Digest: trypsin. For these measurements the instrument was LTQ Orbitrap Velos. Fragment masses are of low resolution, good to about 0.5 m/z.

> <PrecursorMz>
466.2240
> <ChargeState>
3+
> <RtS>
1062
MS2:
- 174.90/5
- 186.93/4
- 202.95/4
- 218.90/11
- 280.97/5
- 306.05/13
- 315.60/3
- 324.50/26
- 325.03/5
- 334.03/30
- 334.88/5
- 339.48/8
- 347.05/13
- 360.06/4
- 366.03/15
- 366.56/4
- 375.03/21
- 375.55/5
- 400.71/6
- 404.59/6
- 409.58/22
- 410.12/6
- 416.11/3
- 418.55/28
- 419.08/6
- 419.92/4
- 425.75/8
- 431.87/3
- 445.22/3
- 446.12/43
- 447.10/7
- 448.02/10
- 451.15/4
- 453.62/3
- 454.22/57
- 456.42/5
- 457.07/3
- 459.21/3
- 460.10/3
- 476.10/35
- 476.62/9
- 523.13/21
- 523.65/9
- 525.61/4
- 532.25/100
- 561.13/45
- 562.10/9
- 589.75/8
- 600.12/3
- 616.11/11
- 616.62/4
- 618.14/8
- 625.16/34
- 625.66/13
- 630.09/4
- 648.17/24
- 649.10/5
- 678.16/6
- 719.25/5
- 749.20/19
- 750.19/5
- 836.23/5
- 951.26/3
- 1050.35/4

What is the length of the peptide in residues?
It has 12 residues.

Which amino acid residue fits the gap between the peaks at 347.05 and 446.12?
Spacing 99.07 -> valine (V), residue mass 99.07.

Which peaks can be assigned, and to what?
218.90 y2, 347.05 y3, 446.12 y4, 561.13 y5, 648.17 y6, 324.50 y6(2+), 719.25 y7, 360.06 y7(2+), 532.25 y10(2+), 625.16 y11(2+), 334.03 b2, 678.16 b5, 749.20 b6, 375.03 b6(2+), 836.23 b7, 418.55 b7(2+), 951.26 b8, 476.10 b8(2+), 1050.35 b9, 525.61 b9(2+), 589.75 b10(2+), 425.75 b11(3+), 523.13 y10-18(2+), 366.03 b6-18(2+), 409.58 b7-18(2+), 306.05 a2, 447.10 y4 13C, 562.10 y5 13C, 649.10 y6 13C, 750.19 b6 13C

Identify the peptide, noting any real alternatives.
FWKTDASDVKPC (99%)

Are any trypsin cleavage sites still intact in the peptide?
1, located after K3.